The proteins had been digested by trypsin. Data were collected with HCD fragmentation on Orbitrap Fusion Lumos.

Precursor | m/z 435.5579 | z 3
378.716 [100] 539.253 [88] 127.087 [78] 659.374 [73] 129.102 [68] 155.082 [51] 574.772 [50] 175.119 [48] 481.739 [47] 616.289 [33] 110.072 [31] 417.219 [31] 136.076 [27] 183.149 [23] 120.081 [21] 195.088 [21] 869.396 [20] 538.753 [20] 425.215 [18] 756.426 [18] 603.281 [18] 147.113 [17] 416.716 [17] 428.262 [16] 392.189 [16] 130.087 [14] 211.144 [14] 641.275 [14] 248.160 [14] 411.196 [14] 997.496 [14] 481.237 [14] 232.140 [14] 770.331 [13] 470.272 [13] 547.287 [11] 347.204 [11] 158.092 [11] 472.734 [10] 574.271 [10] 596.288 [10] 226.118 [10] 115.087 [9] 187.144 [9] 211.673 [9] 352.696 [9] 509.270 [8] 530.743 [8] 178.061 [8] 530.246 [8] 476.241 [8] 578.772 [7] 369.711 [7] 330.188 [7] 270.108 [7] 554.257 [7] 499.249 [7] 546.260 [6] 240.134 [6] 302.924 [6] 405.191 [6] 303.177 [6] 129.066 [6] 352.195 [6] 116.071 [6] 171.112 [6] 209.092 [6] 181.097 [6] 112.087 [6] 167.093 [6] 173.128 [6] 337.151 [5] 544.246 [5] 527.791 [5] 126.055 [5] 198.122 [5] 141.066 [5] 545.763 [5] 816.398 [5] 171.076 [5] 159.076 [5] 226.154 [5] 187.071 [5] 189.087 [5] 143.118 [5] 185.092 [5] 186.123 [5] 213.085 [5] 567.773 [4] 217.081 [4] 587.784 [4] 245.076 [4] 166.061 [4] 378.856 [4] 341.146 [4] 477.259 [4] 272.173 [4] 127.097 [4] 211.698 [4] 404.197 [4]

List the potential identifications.
IGHKVESESYR
ID confidence: very strong
Lower-ranked matches: none

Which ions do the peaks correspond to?
175.119 y1
425.215 y3
554.257 y4
770.331 y6
869.396 y7
997.496 y8
499.249 y8^2
567.773 y9^2
378.856 y9^3
596.288 y10^2
171.112 b2
158.092 y1-17
587.784 y10-17^2
143.118 a2
110.072 imm(H)
112.087 imm(R-17)
136.076 imm(Y)